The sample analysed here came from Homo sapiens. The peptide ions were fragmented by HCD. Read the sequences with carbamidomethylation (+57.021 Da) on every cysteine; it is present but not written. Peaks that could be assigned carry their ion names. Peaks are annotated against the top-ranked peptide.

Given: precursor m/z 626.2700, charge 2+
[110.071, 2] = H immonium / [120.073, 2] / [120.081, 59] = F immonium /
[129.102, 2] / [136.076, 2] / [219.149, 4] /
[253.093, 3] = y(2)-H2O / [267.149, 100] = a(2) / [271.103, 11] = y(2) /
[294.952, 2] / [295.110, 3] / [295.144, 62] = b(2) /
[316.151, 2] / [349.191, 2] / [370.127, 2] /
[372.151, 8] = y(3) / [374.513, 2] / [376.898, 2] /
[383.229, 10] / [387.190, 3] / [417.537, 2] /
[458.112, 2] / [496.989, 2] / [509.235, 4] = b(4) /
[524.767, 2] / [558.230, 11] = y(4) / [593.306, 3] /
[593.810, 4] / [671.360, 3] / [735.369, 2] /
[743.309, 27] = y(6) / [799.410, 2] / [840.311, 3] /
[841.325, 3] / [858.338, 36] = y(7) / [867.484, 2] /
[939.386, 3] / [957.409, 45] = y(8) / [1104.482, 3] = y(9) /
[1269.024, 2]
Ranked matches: {"FFVDGQWTHD": 0.90}
Modifications: none; Formula: C59H74N14O17; Theoretical neutral mass: 1250.5356 Da; Bond coverage: 7 of 9; Species: Homo sapiens; Measured neutral mass: 1250.525 Da; Order not shown by the fragments: G5-Q6, H9-D10